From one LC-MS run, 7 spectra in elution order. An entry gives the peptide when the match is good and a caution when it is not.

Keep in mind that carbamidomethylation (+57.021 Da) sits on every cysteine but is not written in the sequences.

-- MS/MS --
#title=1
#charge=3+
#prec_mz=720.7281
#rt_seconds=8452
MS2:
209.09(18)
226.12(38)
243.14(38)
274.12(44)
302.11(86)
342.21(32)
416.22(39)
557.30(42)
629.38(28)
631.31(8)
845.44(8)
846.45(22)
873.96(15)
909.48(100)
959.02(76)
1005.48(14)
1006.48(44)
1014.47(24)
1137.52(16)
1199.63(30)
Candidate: NKVATTGDDAREGLTAIISVK via the M+1 peak
Chance of being right: 60%
Competing matches: none
Peak identities: {"226.12": "b2-NH3", "243.14": "b2", "342.21": "b3", "629.38": "y12^2", "873.96": "y17^2", "909.48": "y18^2", "959.02": "y19^2"}

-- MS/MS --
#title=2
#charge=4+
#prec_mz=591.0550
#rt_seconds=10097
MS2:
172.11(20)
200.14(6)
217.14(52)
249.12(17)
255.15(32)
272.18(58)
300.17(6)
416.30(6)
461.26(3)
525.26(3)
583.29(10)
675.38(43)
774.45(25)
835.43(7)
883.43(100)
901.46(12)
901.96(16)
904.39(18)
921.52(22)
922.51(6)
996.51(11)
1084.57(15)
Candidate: MLDAKPADGTLYYFVGSDKLR via the M+1 peak
Chance of being right: 90%
Competing matches: none
Peak identities: {"200.14": "y3-NH3^2", "217.14": "a2", "416.30": "y3", "461.26": "y8^2", "675.38": "y6", "774.45": "y7", "901.46": "y16^2", "901.96": "y16^2 isotope", "921.52": "y8", "1084.57": "y9"}

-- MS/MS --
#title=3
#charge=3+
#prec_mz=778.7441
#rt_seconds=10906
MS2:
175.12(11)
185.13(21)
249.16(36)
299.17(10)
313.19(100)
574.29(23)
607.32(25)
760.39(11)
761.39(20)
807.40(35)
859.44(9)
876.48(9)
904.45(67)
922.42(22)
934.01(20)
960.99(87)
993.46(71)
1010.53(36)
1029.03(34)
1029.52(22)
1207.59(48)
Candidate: IAQVLSAEQGKTLADAEGDIFR via the M+2 peak
Chance of being right: 90%
Competing matches: none
Peak identities: {"175.12": "y1", "185.13": "b2", "299.17": "internal-AQV", "313.19": "b3", "607.32": "y5", "807.40": "y7", "904.45": "y17^2", "922.42": "y8", "960.99": "y18^2", "993.46": "y9", "1010.53": "y19^2", "1207.59": "y11"}

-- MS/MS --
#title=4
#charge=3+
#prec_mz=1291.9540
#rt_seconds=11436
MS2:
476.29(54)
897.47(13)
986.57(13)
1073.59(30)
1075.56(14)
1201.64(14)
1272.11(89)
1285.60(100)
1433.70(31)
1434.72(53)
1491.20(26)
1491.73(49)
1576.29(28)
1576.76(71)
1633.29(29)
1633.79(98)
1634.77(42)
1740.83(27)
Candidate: GTAYDVN(+0.98)GLDGETHYEWGIGTSYALQSGPLKDTSIR via the M+1 peak
Chance of being right: 45%
Competing matches: GTAYDVNGLDGETHYEWGIGTSYALQSGPLKDTSIR via the M+2 peak - 40%
The extra dalton could be deamidation or an isotope peak.
Peak identities, assuming the first: {"476.29": "y4", "897.47": "y17^2", "986.57": "y9", "1073.59": "y10", "1075.56": "y20^2", "1201.64": "y11", "1285.60": "parent-H2O^3", "1433.70": "y26^2", "1491.20": "y27^2", "1576.29": "y29^2", "1633.79": "y30^2", "1740.83": "y32^2"}

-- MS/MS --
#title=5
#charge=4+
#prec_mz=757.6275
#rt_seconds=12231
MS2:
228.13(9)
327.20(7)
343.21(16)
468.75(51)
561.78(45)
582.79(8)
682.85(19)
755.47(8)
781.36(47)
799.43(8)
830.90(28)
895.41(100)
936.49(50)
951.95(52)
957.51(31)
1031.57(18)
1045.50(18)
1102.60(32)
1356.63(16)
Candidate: SLDDRVLHWIEVGQPDADRLTWCSR via the M+3 peak
Chance of being right: 90%
Competing matches: none
Peak identities: {"468.75": "b8^2", "561.78": "b9^2", "582.79": "y9^2", "682.85": "b11^2", "781.36": "y13^2", "799.43": "b7", "830.90": "y14^2", "895.41": "y15^2", "936.49": "b8", "951.95": "y16^2"}

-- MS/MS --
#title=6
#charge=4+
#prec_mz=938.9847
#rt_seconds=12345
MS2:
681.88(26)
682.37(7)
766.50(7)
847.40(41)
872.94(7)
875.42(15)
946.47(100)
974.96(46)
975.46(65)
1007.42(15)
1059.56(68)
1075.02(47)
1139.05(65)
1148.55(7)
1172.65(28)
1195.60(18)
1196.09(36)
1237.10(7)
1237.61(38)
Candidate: VGQVLRLPDQQQIQSIAQGEANREVAEQYAAWR via the M+1 peak
Chance of being right: 55%
Competing matches: none
Peak identities: {"681.88": "b12^2", "766.50": "b7", "875.42": "y15^2", "974.96": "y17^2", "975.46": "y17^2 isotope", "1075.02": "y19^2", "1139.05": "y20^2", "1195.60": "y21^2", "1196.09": "y21^2 isotope"}

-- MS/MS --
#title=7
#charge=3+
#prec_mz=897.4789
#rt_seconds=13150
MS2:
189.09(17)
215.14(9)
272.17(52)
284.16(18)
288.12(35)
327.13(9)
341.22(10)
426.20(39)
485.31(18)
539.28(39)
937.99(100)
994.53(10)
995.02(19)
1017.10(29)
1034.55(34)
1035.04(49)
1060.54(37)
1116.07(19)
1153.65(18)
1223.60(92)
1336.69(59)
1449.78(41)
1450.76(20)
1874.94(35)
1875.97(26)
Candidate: STIGETLLPDNVLIYYSGHNEIIK via the M+1 peak
Chance of being right: 90%
Competing matches: none
Peak identities: {"189.09": "b2", "215.14": "internal-TI", "284.16": "b3-H2O", "288.12": "internal-GET", "327.13": "internal-PDN", "426.20": "internal-PDNV", "539.28": "internal-PDNVL", "937.99": "y16^2", "994.53": "y17^2", "1060.54": "y9", "1223.60": "y10", "1336.69": "y11", "1449.78": "y12"}

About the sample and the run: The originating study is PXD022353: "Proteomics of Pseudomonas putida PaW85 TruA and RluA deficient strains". Taxon: Pseudomonas putida KT2440. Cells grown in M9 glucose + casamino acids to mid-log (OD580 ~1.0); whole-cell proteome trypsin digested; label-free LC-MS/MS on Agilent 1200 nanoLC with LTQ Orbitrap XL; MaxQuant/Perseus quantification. Sample details: strain: PaW85 (KT2440 isogenic); material: whole cells; genotype: truA deletion; medium: M9 glucose + casamino acids; time: mid-log phase. Digestion of the proteins employed trypsin. For these measurements the instrument was LTQ Orbitrap XL.